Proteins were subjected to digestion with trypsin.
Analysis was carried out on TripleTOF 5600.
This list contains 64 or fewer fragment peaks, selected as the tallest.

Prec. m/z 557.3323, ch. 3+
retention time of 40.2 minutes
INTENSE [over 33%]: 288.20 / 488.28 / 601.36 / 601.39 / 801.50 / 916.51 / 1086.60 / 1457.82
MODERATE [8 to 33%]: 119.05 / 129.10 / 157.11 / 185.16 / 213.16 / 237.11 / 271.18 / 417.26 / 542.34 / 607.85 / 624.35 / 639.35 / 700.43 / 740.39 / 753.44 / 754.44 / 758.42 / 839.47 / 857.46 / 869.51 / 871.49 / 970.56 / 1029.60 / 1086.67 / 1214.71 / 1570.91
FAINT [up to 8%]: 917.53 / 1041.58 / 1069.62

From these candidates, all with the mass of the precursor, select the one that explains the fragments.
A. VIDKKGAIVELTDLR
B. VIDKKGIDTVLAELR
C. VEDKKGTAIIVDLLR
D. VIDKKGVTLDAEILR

B. b and y ions that find a matching peak: 8 for A, 16 for B, 2 for C and 10 for D.

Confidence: almost certain
What each peak is:
a2: 185.16
b2: 213.16
y2-17: 271.18
y2: 288.20
y4: 488.28
y5: 601.36
y11^2+: 607.85
y6: 700.43
y7: 801.50
b8: 869.51
y8: 916.51
b9: 970.56
y9: 1029.60
b10: 1069.62
y10: 1086.60
y11: 1214.71
y13: 1457.82
y14: 1570.91